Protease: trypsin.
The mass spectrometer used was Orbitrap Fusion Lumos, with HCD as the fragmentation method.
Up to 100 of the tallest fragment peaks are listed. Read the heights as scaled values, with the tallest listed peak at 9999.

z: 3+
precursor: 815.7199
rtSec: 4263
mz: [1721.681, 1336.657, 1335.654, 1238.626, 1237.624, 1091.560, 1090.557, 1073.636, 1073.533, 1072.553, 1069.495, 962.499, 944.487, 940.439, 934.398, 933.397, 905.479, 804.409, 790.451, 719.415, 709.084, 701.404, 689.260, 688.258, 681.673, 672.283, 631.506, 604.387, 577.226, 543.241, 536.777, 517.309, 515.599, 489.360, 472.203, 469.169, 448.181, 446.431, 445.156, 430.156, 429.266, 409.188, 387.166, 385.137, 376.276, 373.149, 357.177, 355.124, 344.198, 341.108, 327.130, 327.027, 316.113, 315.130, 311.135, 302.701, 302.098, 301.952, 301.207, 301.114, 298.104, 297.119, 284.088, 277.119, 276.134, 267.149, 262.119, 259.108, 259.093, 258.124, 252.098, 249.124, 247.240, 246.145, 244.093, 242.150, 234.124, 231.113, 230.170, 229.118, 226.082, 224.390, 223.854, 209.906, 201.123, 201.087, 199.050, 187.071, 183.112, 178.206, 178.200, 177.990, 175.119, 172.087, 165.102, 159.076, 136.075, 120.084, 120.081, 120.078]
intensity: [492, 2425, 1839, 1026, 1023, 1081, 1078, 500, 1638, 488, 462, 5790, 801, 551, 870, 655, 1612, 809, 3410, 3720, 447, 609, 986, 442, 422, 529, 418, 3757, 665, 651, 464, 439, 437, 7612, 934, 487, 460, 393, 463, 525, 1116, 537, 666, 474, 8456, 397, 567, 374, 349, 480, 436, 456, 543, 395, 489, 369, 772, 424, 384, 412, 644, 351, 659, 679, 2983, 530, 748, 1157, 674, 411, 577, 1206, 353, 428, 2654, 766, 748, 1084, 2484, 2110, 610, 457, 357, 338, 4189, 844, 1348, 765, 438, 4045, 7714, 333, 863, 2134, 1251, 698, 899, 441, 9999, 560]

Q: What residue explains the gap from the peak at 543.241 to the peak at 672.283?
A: The gap amounts to 129.042; the matching residue is glutamate (E) at residue mass 129.043.

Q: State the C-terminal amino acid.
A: K, lysine.

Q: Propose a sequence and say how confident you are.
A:
1. DLQDAENFFQFQGDADDLK(tmt) (confidence 99%)

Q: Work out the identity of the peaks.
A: F immonium = 120.08; internal DA-CO = 159.08; internal DA = 187.07; internal AE = 201.09; a2 = 201.12; b2 = 229.12; intact tag = 230.17; internal NF-CO = 234.12; internal LQ = 242.15; internal QD = 244.09; internal NF = 262.12; internal FQ = 276.13; internal DAE-H2O = 298.10; internal QGD = 301.11; internal DAD = 302.10; internal QDA = 315.13; internal DAE = 316.11; b3 = 357.18; y1 = 376.28; internal NFF = 409.19; internal DAEN = 430.16; internal FQGD = 448.18; b4 = 472.20; y2 = 489.36; y8-H2O^2+ = 536.78; b5 = 543.24; y3 = 604.39; b6 = 672.28; y4-H2O = 701.40; y4 = 719.42; y5 = 790.45; y6 = 905.48; b8 = 933.40; y7-H2O = 944.49; y7 = 962.50; y8-H2O = 1072.55; y8-NH3 = 1073.53; y8 = 1090.56; y8 isotope = 1091.56; y9 = 1237.62; y9 isotope = 1238.63

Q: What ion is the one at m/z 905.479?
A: The peak at m/z 905.479 belongs to y6, i.e. the last 6 residues (DADDLK), charge 1+.